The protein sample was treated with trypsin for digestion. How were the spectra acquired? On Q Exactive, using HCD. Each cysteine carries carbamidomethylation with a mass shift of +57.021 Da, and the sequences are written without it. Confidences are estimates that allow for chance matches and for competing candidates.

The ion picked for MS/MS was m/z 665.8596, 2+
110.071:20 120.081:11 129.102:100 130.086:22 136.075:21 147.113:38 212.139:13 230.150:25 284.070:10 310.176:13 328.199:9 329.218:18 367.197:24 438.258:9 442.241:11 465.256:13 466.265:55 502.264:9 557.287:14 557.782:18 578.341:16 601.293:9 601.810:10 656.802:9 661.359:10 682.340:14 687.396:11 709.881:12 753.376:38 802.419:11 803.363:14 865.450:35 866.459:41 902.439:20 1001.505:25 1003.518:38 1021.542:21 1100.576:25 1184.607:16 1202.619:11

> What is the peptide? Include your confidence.
KAQHLATDVGYK, high, 99%

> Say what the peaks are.
immonium H = 110.071 | y1-H2O = 129.102 | y1-NH3 = 130.086 | immonium Y = 136.075 | y1 = 147.113 | y2 = 310.176 | b3 = 328.199 | y3 = 367.197 | b4 = 465.256 | y4 = 466.265 | y9^2+ = 502.264 | y10-H2O^2+ = 557.287 | y10-NH3^2+ = 557.782 | b5 = 578.341 | y11^2+ = 601.810 | y6 = 682.340 | y7 = 753.376 | b8 = 865.450 | y8 = 866.459 | y9 = 1003.518 | b10 = 1021.542 | b11 = 1184.607 | y11 = 1202.619
Likely also present: TKVVVTMEHSAK (2+, m/z 665.36): b2 = 230.150 | b3 = 329.218 | y4 = 442.241 | y8 = 902.439 | y9 = 1001.505 | y10 = 1100.576